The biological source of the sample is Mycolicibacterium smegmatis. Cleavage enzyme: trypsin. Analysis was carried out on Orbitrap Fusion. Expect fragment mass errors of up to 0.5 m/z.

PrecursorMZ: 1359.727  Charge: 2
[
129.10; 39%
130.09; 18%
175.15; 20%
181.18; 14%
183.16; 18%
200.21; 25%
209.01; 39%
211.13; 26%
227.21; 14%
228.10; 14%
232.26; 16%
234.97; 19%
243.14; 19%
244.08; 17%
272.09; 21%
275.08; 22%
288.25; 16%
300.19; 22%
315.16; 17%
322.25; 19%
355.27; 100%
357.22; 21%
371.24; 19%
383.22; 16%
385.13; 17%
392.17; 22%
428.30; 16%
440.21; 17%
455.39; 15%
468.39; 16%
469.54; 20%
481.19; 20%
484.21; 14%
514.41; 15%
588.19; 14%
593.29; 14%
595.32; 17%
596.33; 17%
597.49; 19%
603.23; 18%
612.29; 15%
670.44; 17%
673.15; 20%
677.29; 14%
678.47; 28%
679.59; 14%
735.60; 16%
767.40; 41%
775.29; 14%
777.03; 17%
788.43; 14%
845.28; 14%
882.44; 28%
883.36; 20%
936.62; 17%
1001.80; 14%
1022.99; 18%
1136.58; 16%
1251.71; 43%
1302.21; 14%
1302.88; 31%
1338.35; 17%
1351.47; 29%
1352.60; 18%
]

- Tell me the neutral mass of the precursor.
  That works out to 2717.439 Da: (m/z − 1.00728) × 2.

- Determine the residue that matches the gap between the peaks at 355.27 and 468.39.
  The gap is 113.12, which matches leucine or isoleucine (L/I), residue mass 113.08.

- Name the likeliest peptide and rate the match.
  #1 DRLPIGDDWTTVTLLEGGTPLIHAK [near certain]

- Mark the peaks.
  y1-H2O at 129.10; y2-H2O at 200.21; b2 at 272.09; y3 at 355.27; a3 at 357.22; b3 at 385.13; y4 at 468.39; b5 at 595.32; y6 at 678.47; y6 13C at 679.59; b7 at 767.40; b8 at 882.44; y24²⁺ at 1302.21